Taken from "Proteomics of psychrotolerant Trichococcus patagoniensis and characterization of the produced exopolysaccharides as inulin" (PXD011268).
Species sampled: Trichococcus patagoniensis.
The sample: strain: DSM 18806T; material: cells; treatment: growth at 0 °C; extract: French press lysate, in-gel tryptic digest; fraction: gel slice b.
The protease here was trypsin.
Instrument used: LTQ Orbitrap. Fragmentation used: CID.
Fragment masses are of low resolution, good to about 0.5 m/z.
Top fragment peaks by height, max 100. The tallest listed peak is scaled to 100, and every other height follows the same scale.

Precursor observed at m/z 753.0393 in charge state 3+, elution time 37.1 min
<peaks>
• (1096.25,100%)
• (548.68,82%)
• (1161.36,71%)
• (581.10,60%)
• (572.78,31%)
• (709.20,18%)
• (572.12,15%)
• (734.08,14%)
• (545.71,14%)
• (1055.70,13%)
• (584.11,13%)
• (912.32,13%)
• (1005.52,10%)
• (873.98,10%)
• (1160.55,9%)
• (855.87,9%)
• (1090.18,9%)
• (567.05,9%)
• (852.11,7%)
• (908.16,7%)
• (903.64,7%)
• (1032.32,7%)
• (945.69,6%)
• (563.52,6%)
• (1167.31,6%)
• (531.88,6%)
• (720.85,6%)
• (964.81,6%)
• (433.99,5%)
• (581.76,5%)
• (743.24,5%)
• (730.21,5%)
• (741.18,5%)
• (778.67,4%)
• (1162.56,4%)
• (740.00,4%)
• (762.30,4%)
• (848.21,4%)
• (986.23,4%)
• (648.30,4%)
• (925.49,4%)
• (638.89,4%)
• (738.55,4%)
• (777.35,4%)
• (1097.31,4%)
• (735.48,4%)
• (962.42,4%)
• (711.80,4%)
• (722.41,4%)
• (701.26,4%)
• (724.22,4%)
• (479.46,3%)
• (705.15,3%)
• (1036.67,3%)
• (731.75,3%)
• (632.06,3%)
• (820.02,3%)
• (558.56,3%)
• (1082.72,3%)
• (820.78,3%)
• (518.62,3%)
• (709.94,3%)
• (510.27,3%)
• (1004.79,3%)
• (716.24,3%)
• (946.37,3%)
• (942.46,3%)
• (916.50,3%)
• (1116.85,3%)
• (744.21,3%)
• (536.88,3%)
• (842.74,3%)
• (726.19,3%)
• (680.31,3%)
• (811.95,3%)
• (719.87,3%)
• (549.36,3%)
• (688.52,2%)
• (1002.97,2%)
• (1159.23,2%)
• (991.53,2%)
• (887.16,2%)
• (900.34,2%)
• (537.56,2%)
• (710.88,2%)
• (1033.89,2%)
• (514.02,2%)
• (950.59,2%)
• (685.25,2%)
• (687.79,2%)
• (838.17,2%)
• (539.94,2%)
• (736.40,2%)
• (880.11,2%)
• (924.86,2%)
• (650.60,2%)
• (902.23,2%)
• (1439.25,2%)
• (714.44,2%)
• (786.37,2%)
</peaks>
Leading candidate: ANSGHPGLPMGAAPM[+15.9949]AYALWTK
Confidence in the match: very high, 99%
Error: +6.2 ppm | Bonds covered: 7 of 21
Fragment matches:
433.99,y3
1096.25,y9
548.68,y9++
1167.31,y10
584.11,y10++
734.08,b8
1090.18,b12
545.71,b12++
1161.36,b13
581.10,b13++
855.87,b18++
912.32,b19++
1005.52,b20++
1055.70,b21++
572.12,b13-H2O++
1097.31,y9 iso1